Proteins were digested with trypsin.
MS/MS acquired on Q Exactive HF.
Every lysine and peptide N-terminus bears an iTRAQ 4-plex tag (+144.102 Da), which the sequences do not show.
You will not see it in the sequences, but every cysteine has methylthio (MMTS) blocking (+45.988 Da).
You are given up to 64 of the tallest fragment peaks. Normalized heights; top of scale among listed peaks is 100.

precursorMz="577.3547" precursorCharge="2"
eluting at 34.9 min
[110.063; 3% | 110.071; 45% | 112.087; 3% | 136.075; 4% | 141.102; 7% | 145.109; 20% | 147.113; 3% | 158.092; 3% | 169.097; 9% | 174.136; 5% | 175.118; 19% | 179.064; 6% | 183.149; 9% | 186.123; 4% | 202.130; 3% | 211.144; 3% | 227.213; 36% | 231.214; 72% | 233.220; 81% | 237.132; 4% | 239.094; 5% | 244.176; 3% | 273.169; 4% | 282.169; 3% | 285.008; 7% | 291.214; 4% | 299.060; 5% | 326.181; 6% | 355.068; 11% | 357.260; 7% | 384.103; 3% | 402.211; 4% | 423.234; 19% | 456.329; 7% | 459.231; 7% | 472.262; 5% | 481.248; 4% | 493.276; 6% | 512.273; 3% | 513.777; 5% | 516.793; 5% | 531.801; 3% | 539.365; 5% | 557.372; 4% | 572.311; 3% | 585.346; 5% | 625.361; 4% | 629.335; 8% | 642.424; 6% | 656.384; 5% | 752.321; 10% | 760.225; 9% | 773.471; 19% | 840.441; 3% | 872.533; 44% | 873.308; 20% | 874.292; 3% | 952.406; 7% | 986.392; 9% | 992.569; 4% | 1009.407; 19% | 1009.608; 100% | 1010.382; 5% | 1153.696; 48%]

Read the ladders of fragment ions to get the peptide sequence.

Given a precursor m/z of 577.3547 and a charge of 2+, the neutral mass equals 1152.695 Da.

The y-ion series, read from the C-terminus, with a start of 19.018 (water plus a proton):
y1 175.118: +156.100 = R
y? 642.424: +467.306 = a gap (residues unknown)
y? 773.471: +131.047 = M
y? 872.533: +99.062 = V
Final y -> MH+: 281.17 = H with the terminal +144.10

b ladder, read from the N-terminal end, beginning with a proton (1.007):
b1 282.169: +281.162 = H with the terminal +144.10
b3 512.273: +230.104 = possibly E + T, or M + V (order not shown)
b4 625.361: +113.088 = L/I

The complement of y 175.118 lies 354.23 from b 625.361: a gap (residues unknown)

That gives HVML<354.23>R; these steps do not settle the rest. Mass does not tell L from I, so L stands for either.

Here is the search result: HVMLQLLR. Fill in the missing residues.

QLL weighs 354.227, for the gap of 354.23.
Peptide mass: 1152.692 Da (calculated).

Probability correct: 0.95
Interpreted peaks: 175.118 (y1) | 642.424 (y5) | 773.471 (y6) | 872.533 (y7) | 282.169 (b1) | 512.273 (b3) | 625.361 (b4) | 158.092 (y1-17) | 1153.696 (parent) | 110.071 (imm(H)) | 112.087 (imm(R-17)) | 145.109 (cleaved tag)